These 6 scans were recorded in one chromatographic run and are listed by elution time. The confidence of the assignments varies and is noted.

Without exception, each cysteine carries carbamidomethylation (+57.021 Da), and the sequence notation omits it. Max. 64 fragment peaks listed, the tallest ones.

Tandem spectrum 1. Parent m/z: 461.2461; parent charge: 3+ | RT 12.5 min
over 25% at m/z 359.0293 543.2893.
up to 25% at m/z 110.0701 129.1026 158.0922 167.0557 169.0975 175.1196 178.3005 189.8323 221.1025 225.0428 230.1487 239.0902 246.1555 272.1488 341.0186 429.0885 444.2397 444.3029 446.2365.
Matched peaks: 175.1196: y1 +R; 246.1555: y2 +A; 446.2365: y4 +AE; 543.2893: y5 +P; 272.1488: y5²⁺; 158.0922: y1-NH3; 110.0701: immonium H
Matches:
1. KNEHTTKPAEAR (strong)
Formula: C57H96N20O20 | Theoretical neutral mass: 1380.7110 Da | Precursor neutral mass: 1380.716 Da

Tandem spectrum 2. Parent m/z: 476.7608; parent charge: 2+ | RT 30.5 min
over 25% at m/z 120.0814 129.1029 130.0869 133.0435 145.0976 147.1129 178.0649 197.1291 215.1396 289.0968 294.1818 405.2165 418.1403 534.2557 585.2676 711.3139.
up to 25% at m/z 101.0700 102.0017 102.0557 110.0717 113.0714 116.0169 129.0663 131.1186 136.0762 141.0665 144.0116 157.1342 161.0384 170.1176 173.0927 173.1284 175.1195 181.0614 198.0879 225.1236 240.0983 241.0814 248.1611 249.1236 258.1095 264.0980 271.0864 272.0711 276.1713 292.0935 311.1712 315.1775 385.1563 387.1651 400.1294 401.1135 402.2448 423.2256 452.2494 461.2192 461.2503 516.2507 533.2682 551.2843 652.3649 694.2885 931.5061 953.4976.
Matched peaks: 147.1129: y1 +K; 248.1611: y2 +T; 452.2494: y4 +GF; 652.3649: y6 +SL; 173.0927: b2 +TA; 129.1029: y1-H2O; 130.0869: y1-NH3; 145.0976: a2; 101.0700: immonium Q; 120.0814: immonium F
Matches:
1. TAQSLGFTK (very strong)
Formula: C42H69N11O14 | Theoretical neutral mass: 951.5025 Da | Precursor neutral mass: 951.507 Da

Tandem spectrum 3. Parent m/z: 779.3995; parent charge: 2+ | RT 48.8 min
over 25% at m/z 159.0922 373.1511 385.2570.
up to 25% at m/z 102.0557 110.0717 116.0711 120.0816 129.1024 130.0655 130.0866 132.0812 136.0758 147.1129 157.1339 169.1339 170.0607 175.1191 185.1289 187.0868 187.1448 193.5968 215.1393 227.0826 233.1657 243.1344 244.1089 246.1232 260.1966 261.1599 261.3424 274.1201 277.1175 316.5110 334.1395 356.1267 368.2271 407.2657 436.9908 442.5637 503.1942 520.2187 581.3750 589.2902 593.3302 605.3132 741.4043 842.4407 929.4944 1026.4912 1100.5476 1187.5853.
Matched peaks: 175.1191: y1 +R; 385.2570: y3 +PI; 581.3750: y5 +PV; 741.4043: y6 +C; 842.4407: y7 +T; 929.4944: y8 +S; 1100.5476: y10 +GN; 1187.5853: y11 +S; 185.1289: b2 +LA; 368.2271: y3-NH3; 1026.4912: y9-NH3; 157.1339: a2; 246.1232: int. WS-CO; 274.1201: int. WS; 407.2657: int. PVPI; 159.0922: immonium W
Matches:
1. LAWSGNSTCPVPIR (very strong)
Formula: C68H108N20O20S | Theoretical neutral mass: 1556.7769 Da | Precursor neutral mass: 1556.784 Da

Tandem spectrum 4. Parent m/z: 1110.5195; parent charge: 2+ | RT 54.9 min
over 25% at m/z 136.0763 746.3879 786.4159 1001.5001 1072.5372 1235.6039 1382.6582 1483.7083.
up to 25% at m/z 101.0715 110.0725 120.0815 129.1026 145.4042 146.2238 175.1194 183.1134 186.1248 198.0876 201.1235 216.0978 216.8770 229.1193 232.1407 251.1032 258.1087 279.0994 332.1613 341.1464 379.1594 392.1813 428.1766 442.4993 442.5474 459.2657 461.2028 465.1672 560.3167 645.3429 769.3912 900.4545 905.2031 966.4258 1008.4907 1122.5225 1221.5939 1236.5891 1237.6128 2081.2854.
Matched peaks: 175.1194: y1 +R; 645.3429: y5; 746.3879: y6 +T; 1008.4907: y8 +FD; 1122.5225: y9 +N; 1221.5939: y10 +V; 332.1613: b3-H2O; 461.2028: int. FDTP; 120.0815: immonium F; 136.0763: immonium Y
Matches:
1. VSYYDADGKVNFDTPEMLR (strong)
Formula: C98H146N24O33S | Theoretical neutral mass: 2219.0205 Da | Precursor neutral mass: 2219.024 Da
Probable co-eluting peptide: LDYSQETFYATNPETNIGR, charge 2, m/z 1110.02; its peaks: 229.1193: b2; 232.1407: y2; 392.1813: b3; 459.2657: y4; 560.3167: y5; 786.4159: y7; 900.4545: y8; 1001.5001: y9; 1072.5372: y10; 1235.6039: y11

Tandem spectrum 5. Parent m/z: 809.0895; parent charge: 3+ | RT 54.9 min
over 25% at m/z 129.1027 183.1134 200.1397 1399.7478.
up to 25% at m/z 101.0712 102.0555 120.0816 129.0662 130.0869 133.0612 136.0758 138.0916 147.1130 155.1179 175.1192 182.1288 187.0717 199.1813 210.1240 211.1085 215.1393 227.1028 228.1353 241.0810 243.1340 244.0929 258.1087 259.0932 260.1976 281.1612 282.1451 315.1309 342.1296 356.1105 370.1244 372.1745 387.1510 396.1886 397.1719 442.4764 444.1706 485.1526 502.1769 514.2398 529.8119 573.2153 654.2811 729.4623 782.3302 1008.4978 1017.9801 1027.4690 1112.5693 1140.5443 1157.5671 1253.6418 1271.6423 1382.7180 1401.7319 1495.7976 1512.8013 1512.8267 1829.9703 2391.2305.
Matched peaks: 147.1130: y1 +K; 260.1976: y2 +I; 729.4623: y6; 529.8119: y9²⁺ +TLD; 1399.7478: y12 +PED; 1512.8267: y13 +L; 228.1353: b2 +QV; 129.1027: y1-H2O; 130.0869: y1-NH3; 1382.7180: y12-NH3; 1495.7976: y13-NH3; 210.1240: b2-H2O; 211.1085: b2-NH3; 281.1612: b3-H2O; 282.1451: b3-NH3; 396.1886: b4-H2O; 397.1719: b4-NH3; 654.2811: b6-NH3; 782.3302: b7-H2O; 1008.4978: b9-H2O; 1017.9801: b18-H2O²⁺; 101.0712: a1; 200.1397: a2; 187.0717: int. AD; 215.1393: int. TL; 227.1028: int. PE; 241.0810: int. EE-H2O; 243.1340: int. EI; 244.0929: int. DQ; 258.1087: int. QE; 259.0932: int. EE; 315.1309: int. ADQ; 342.1296: int. PED; 372.1745: int. EEI; 387.1510: int. QEE; 444.1706: int. ADQE; 502.1769: int. DQEE; 102.0555: immonium E
Matches:
1. QVADQEEILPEDTLDREAIIK (strong)
Formula: C104H173N27O39 | Theoretical neutral mass: 2424.2384 Da | Precursor neutral mass: 2424.247 Da

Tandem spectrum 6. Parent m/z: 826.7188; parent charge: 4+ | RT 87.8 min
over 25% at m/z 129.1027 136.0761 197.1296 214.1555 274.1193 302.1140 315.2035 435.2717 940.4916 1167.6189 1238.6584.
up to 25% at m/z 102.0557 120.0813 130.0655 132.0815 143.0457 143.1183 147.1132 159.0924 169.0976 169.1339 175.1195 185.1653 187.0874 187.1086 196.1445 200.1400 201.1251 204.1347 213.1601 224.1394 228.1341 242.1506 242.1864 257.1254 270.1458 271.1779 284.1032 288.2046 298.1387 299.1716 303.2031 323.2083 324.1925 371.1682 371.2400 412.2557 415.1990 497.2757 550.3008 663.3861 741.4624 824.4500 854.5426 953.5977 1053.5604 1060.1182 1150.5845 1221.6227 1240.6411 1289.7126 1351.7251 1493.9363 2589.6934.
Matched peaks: 147.1132: y1 +K; 315.2035: y3 +PA; 741.4624: y7; 371.2400: y7²⁺; 854.5426: y8 +L; 953.5977: y9 +V; 1493.9363: y14; 242.1506: b2 +QI; 129.1027: y1-H2O; 200.1400: y2-H2O; 201.1251: y2-NH3; 1060.1182: y20-NH3²⁺; 224.1394: b2-H2O; 323.2083: b3-H2O; 324.1925: b3-NH3; 497.2757: b5-H2O; 824.4500: b8-H2O; 1150.5845: b10-H2O; 1167.6189: b21-NH3²⁺; 214.1555: a2; 299.1716: int. LAN; 412.2557: int. LANL; 102.0557: immonium E; 136.0761: immonium Y
Matches:
1. QIVSSLVDYYTAEELVGKEIIVLANLKPAK (weak)
Precursor neutral mass: 3302.846 Da

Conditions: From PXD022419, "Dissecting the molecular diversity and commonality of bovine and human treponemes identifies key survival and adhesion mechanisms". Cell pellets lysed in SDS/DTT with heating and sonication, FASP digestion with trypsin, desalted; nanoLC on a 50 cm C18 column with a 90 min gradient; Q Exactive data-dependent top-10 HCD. Experimental condition: material: cell pellet. Proteins were proteolysed with trypsin. Note that the instrument was Q Exactive.